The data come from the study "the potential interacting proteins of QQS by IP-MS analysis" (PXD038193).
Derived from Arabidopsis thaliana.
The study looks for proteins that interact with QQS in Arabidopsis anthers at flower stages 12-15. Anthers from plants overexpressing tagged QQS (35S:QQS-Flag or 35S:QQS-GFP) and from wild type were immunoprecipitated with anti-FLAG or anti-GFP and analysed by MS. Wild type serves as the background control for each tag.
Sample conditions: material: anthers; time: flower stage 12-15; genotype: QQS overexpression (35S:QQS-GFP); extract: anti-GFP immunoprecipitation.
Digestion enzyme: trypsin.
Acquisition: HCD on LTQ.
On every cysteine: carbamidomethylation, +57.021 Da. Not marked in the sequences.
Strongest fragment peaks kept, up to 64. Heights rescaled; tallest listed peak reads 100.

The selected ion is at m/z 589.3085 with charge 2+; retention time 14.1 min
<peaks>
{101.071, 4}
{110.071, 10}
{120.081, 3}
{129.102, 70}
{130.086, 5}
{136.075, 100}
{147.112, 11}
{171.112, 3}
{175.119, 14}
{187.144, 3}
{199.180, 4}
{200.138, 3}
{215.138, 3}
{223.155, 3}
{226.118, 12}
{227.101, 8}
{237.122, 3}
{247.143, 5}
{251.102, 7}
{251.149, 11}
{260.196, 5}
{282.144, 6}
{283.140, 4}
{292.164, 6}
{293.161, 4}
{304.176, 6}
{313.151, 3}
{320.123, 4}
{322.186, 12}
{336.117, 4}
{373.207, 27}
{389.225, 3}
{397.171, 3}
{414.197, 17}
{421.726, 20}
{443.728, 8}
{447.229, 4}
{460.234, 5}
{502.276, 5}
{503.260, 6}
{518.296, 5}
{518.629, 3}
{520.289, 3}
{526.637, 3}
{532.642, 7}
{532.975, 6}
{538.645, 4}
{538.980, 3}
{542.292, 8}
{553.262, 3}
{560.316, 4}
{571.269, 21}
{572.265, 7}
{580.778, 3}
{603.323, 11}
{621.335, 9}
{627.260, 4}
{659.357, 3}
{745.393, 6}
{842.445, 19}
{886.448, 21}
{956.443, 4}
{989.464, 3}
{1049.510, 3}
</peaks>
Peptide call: KYPEEAAELK
How sure: 99%
Mods: none | Molecular formula: C53H84N12O18 | Calculated monoisotopic mass: 1176.6027 Da | Error: -0.2 ppm | Matched intensity: 39% | Cleavages seen: 4 of 9 | Precursor neutral mass: 1176.602 Da | Residues whose order the peaks leave open: P3-E8
Peak assignments: y(1) +K 147.112 | y(2) +L 260.196 | y(8) 886.448 | y(8) 2+ 443.728 | y(9) +Y 1049.510 | b(2) +KY 292.164 | y(1)-H2O 129.102 | y(1)-NH3 130.086 | int. PEEAAE 627.260 | Imm-Y 136.075